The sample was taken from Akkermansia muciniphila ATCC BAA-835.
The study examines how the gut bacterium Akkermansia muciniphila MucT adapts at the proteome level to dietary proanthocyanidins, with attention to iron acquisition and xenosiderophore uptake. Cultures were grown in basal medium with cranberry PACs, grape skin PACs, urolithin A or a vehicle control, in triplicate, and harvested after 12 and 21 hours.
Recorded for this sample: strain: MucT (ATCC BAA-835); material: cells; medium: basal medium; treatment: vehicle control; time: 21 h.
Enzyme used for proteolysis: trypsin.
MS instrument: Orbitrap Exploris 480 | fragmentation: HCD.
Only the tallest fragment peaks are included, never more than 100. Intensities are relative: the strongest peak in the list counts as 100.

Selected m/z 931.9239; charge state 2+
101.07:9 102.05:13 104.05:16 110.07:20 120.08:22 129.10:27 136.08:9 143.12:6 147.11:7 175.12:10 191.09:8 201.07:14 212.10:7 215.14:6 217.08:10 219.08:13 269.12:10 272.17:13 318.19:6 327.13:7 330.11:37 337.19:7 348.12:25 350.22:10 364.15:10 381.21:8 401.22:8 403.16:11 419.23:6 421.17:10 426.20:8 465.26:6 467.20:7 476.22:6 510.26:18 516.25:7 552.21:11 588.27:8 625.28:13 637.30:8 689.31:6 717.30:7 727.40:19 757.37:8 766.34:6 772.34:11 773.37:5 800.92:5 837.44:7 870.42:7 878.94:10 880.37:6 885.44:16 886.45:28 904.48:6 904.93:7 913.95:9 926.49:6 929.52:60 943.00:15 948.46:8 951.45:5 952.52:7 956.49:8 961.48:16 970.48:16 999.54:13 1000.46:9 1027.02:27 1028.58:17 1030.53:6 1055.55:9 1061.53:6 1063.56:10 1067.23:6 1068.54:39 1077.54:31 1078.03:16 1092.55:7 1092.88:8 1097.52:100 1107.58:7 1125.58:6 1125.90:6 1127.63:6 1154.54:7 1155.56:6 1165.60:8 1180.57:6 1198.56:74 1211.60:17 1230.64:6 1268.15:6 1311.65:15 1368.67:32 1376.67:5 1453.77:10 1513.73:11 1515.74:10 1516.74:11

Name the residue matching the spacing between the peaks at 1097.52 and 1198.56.
gap=101.04; residue=threonine (T); residue mass=101.05

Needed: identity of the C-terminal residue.
Lysine, symbol K.

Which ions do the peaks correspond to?
147.11 [y1 +K] | 381.21 [y3 +YA] | 510.26 [y4 +E] | 625.28 [y5 +D] | 772.34 [y6 +F] | 885.44 [y7 +L] | 1000.46 [y8 +D] | 1097.52 [y9 +P] | 1198.56 [y10 +T] | 1311.65 [y11 +I] | 1368.67 [y12 +G] | 1515.74 [y13 +F] | 219.08 [b2 +MS] | 348.12 [b3 +E] | 552.21 [b5 +FG] | 766.34 [b7 +IT] | 129.10 [y1-H2O] | 201.07 [b2-H2O] | 330.11 [b3-H2O] | 191.09 [a2] | 364.15 [int. SEF] | 419.23 [int. FGIT] | 421.17 [int. SEFG] | 588.27 [int. PDLFD] | 102.05 [imm E] | 104.05 [imm M] | 120.08 [imm F] | 136.08 [imm Y] | 1516.74 [y13 13C]

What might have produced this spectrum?
* MSEFGITPDLFDEYAK (confidence 0.90)

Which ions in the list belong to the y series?
y1, y3, y4, y5, y6, y7, y8, y9, y10, y11, y12 and y13.

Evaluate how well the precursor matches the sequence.
Calc. m/z 931.9295, error -6.0 ppm.

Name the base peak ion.
Peak at m/z 1097.52, assigned y9: the last 9 residues (PDLFDEYAK), charge 1+.

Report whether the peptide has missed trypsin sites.
No missed cleavages.